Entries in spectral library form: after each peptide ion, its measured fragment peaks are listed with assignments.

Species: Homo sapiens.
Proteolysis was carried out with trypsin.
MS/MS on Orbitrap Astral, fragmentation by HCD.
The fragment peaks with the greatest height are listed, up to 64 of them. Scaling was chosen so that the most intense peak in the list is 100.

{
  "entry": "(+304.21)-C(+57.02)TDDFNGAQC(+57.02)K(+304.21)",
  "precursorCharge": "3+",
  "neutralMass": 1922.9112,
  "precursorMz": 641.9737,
  "MZ": [120.081, 144.077, 146.092, 172.072, 198.086, 200.103, 217.081, 226.082, 226.168, 230.172, 231.060, 233.181, 235.108, 243.099, 244.075, 262.118, 272.072, 274.643, 297.664, 305.214, 306.178, 314.115, 332.111, 341.164, 344.167, 345.157, 360.700, 361.202, 388.289, 398.676, 434.169, 434.236, 437.250, 450.320, 451.319, 465.246, 472.218, 497.713, 522.360, 548.735, 557.244, 557.744, 566.293, 583.321, 594.331, 610.344, 611.350, 681.319, 701.408, 721.403, 722.383, 739.409, 795.345, 796.345, 819.467, 915.421, 943.414, 960.437, 1057.454, 1096.466, 1114.480, 1126.639, 1140.499, 1185.517],
  "ab": [92, 5, 5, 17, 7, 6, 6, 5, 3, 11, 4, 7, 7, 5, 6, 12, 5, 7, 5, 17, 9, 7, 6, 5, 7, 6, 5, 14, 8, 4, 5, 5, 4, 6, 73, 26, 4, 4, 3, 17, 4, 60, 15, 5, 4, 8, 76, 20, 7, 5, 33, 32, 11, 100, 3, 8, 16, 4, 13, 4, 7, 4, 5, 17],
  "label": ["immonium F", "int. NG-CO", "", "int. NG", "", "int. AQ", "int. TD", "", "", "", "int. DD", "", "", "", "", "int. FN", "", "", "y2-NH3(2+)", "whole tag", "y2(2+)", "", "int. TDD", "", "", "", "", "", "", "", "int. DFNG", "y5(2+)", "a1", "", "y1", "b1", "", "", "", "", "", "", "b2", "", "", "", "y2", "b3", "", "", "y3-NH3", "y3", "", "b4", "", "a5", "b5", "", "b6", "b7-H2O", "b7", "", "", "b8"]
}
Assignment confidence: good, 90%